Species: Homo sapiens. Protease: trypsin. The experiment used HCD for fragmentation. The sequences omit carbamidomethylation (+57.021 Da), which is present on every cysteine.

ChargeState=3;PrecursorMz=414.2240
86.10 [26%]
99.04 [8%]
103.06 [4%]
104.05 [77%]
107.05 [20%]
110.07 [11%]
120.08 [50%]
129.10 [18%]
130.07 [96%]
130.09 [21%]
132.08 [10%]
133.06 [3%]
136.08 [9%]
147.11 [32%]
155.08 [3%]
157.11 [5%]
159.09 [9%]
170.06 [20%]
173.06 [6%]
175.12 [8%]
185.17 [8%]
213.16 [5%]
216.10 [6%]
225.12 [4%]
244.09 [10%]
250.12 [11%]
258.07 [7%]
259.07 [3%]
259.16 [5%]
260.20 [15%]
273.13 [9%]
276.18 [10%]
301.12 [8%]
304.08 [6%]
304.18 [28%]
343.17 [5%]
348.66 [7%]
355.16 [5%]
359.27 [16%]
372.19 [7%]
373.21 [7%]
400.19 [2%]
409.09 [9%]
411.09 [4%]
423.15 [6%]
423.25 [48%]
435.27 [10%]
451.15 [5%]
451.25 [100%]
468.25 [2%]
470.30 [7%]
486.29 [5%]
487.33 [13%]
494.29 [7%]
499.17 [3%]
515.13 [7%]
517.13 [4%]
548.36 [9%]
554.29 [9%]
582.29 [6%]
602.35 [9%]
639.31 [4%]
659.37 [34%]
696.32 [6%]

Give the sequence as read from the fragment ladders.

The precursor sits at m/z 414.2240 with charge 3+, so the neutral mass is 1239.650 Da.

Starting from water plus a proton (19.018), the y series reads from the C-terminus:
y1 147.11: +128.09 = K
y2 260.20: +113.09 = L/I
y3 359.27: +99.07 = V
y4 487.33: +128.06 = Q
y5 602.35: +115.02 = tentatively D
y6 659.37: +57.02 = G
From the last y ion to the intact peptide (MH+): 581.29 = a gap (residues unknown)

b ions read from the N-terminal end; the starting point is a proton (1.007):
b2 304.18: +303.17 = a gap that fits F + R (order open)
b3 451.25: +147.07 = F
b4 582.29: +131.04 = M
b5 639.31: +57.02 = G

Partial sequence: (303.17 Da)FMG(115.02 Da)QVLK. L stands for leucine or isoleucine, which have the same mass.

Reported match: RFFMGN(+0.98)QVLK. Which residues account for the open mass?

303.17: RF, 303.170 by calculation
115.02: N(+0.98), 115.027 by calculation
Calculated mass 1239.643 Da; observed 1239.650 Da.

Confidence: 0.95
Labelled peaks: L/I immonium 86.10, M immonium 104.05, F immonium 120.08, y1-H2O 129.10, y1-NH3 130.09, y1 147.11, int(GN(+0.98)) 173.06, int(VL-CO) 185.17, int(VL) 213.16, int(N(+0.98)Q-CO) 216.10, int(N(+0.98)Q) 244.09, y2 260.20, a2 276.18, int(GN(+0.98)Q) 301.12, b2 304.18, y3 359.27, int(GN(+0.98)QV) 400.19, a3 423.25, b3 451.25, y4-NH3 470.30, y4 487.33, a4 554.29, b4 582.29, y5 602.35, b5 639.31, y6 659.37